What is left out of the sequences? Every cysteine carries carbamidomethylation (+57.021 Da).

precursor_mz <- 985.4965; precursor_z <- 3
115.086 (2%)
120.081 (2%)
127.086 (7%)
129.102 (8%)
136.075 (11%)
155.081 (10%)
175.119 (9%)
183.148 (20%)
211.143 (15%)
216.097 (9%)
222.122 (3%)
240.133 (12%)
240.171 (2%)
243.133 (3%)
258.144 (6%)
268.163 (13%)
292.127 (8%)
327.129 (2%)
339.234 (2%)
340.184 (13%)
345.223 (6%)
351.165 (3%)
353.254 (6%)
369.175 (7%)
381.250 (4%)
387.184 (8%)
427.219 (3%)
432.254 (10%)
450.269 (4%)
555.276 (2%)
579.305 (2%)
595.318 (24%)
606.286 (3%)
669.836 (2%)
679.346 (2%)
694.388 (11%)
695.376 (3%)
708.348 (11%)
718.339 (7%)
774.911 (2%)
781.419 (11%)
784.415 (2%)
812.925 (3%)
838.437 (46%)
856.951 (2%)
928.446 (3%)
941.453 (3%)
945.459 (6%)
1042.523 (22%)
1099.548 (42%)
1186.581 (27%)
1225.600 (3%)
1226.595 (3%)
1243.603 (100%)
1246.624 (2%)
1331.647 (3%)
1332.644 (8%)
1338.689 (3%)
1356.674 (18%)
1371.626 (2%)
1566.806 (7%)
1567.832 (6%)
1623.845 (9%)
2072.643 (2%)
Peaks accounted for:
175.119  y1+
345.223  y3+
432.254  y4+
595.318  y5+
694.388  y6+
781.419  y7+
838.437  y8+
1042.523  y10+
1099.548  y11+
1186.581  y12+
1243.603  y13+
1356.674  y14+
1566.806  y16+
1623.845  y17+
258.144  b2+
387.184  b3+
941.453  b8+
1331.647  b11+
1225.600  y13-H2O+
669.836  y14-H2O++
774.911  y16-H2O++
240.133  b2-H2O+
369.175  b3-H2O+
579.305  b5-H2O+
708.348  b6-H2O+
1371.626  b12-NH3+
127.086  int. GP-CO
155.081  int. GP
183.148  int. PL-CO
211.143  int. PL
216.097  int. SQ
243.133  int. LE
268.163  int. GPL
292.127  int. QY
340.184  int. EPL
381.250  int. GPLL
427.219  int. PLES
555.276  int. PLESQ
718.339  int. PLESQY
120.081  imm(F)
136.075  imm(Y)
1226.595  y13-H2O+ iso1
Ranked matches:
1. EKEPLESQYQVGPLLGSGGFGSVYSGIR, probability 99%
Chemical formula: C132H204N34O43
Backbone bonds with an ion: 17 of 27
Protein: Serine/threonine-protein kinase pim-1 (PIM1, P11309)
Location: 30-57
Measured neutral mass: 2953.468 Da
Order not shown by the fragments: E1-K2, P4-Q8, Y9-V11, P13-L14, G19-F20, G26-I27

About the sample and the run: Sample: Homo sapiens. Proteins were subjected to digestion with trypsin. Fragmentation technique: HCD.